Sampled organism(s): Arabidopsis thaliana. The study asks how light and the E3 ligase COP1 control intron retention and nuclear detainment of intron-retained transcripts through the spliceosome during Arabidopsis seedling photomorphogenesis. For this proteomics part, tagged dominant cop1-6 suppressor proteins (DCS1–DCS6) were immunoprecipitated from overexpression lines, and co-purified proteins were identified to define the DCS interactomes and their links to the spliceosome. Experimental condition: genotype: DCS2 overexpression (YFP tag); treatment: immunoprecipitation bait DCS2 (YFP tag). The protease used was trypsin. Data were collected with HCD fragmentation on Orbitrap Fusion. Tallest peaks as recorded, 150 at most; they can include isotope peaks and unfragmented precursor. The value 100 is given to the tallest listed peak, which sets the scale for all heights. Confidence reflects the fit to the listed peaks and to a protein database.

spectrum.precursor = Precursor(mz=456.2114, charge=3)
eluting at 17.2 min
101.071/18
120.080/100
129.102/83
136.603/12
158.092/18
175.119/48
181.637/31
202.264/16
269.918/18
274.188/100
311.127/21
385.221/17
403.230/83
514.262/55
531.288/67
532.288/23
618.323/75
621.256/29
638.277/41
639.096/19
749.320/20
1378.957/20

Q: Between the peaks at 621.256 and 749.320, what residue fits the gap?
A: Taking the difference yields 128.064, in agreement with glutamine (Q), residue mass 128.059.

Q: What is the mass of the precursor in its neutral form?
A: By the relation M = (m/z − 1.00728) × 3, M is 1365.612 Da.

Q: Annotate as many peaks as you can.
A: 175.119 (y(1) +R), 274.188 (y(2) +V), 403.230 (y(3) +E), 531.288 (y(4) +Q), 618.323 (y(5) +S), 621.256 (b(5)), 311.127 (b(5)^2), 749.320 (b(6) +Q), 158.092 (y(1)-NH3), 385.221 (y(3)-H2O), 514.262 (y(4)-NH3), 101.071 (imm. Q), 120.080 (imm. F), 532.288 (y(4) iso1)

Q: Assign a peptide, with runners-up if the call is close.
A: FKDDDQSQEVR
How sure: fairly high

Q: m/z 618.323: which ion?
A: What appears at m/z 618.323 is y(5), namely the last 5 residues (SQEVR), charge 1+.